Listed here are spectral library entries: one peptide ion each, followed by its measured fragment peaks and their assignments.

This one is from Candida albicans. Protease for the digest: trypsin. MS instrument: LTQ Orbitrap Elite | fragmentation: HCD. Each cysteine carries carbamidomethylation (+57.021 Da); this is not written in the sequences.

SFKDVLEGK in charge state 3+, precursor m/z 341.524
BEGIN PEAKS
    (101.1081,3) K immonium
    (102.0559,6) E immonium
    (104.0537,4)
    (110.0722,5)
    (112.0878,3)
    (115.0875,3)
    (116.0715,2)
    (118.0659,2)
    (120.0816,37) F immonium
    (129.1031,81) y1-H2O
    (130.0660,22)
    (130.0871,24) y1-NH3
    (132.0815,27)
    (139.0873,2)
    (140.0826,3)
    (141.1029,4)
    (142.0658,3)
    (144.0816,4)
    (147.1136,23) y1
    (155.1188,10)
    (158.0946,5)
    (159.0925,82)
    (160.0767,3)
    (162.0921,4)
    (169.0618,3)
    (169.0979,3)
    (170.0609,100)
    (175.1199,29)
    (183.1139,3)
    (183.1503,2)
    (186.1247,8) y2-H2O
    (187.0876,16)
    (187.1085,7) y2-NH3
    (198.1273,2)
    (199.1088,3)
    (200.1406,4)
    (204.1354,41) y2
    (207.1138,35) a2
    (209.0932,2)
    (212.1401,3)
    (214.0988,9)
    (215.1393,3)
    (226.1199,8)
    (228.1358,2)
    (230.1530,2)
    (235.1091,6) b2
    (239.0826,6)
    (243.1348,2)
    (244.1303,8)
    (255.1464,28)
    (256.1090,2)
    (272.1730,35)
    (275.1562,10)
    (276.1711,6)
    (284.1038,11)
    (285.1930,5)
    (298.0986,4)
    (301.1296,2)
    (306.1610,6)
    (309.1890,5)
    (315.1686,51) y3-H2O
    (315.2046,10)
    (325.1884,3)
    (326.1674,5)
    (333.1785,19) y3
    (334.6809,13)
    (343.1998,8) internal-KDV
    (343.2613,4)
    (345.1929,2) b3-H2O
    (352.1672,5)
    (355.1198,4)
    (363.2048,3) b3
    (385.2578,22)
    (386.2175,2) y7-NH3++
    (389.2532,4)
    (391.1993,4) internal-FKD
    (394.7294,2) y7++
    (395.2373,2)
    (419.1924,2)
    (446.2634,8) y4
    (453.2313,4)
    (460.2213,6) b4-H2O
    (462.2749,6)
    (465.2482,4)
    (472.3279,4)
    (478.2319,22) b4
    (482.2745,18)
    (499.3013,83)
    (502.1898,2)
    (502.3374,8)
    (518.2662,2)
    (539.2974,7)
    (545.3306,2) y5
    (549.3049,4) a5
    (554.3081,8)
    (555.3182,2)
    (559.2877,2) b5-H2O
    (569.3832,3)
    (577.3009,15) b5
    (660.3604,6) y6
END PEAKS
Confidence: high